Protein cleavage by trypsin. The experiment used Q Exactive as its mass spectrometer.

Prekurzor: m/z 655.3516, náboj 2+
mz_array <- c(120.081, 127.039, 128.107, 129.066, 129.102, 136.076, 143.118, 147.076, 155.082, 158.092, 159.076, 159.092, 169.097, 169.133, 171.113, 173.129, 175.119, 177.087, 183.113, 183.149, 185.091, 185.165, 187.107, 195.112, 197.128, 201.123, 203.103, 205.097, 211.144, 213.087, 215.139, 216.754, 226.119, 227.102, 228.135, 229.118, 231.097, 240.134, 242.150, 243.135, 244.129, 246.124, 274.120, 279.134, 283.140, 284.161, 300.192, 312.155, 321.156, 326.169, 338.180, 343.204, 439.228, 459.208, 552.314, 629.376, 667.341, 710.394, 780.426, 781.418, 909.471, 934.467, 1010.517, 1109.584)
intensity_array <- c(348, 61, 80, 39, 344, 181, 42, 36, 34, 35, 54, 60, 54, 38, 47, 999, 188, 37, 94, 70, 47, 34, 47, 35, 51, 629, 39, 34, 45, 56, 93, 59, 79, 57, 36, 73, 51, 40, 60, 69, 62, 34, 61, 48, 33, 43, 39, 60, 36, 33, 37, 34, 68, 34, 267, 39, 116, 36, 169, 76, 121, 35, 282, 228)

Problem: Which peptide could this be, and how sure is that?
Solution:
* TVVTELDLTYR - 0.99

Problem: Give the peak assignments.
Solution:
136.076 → imm. Y
158.092 → y1-NH3
173.129 → a2
175.119 → y1
183.113 → b2-H2O
197.128 → int(LT-H2O)
201.123 → b2
203.103 → int(TE-CO)
213.087 → int(TE-H2O)
215.139 → int(LT)
229.118 → int(LD)
231.097 → int(TE)
243.135 → int(EL)
300.192 → b3
321.156 → y2-NH3
338.180 → y2
439.228 → y3
459.208 → int(TELD)
552.314 → y4
667.341 → y5
780.426 → y6
909.471 → y7
1010.517 → y8
1109.584 → y9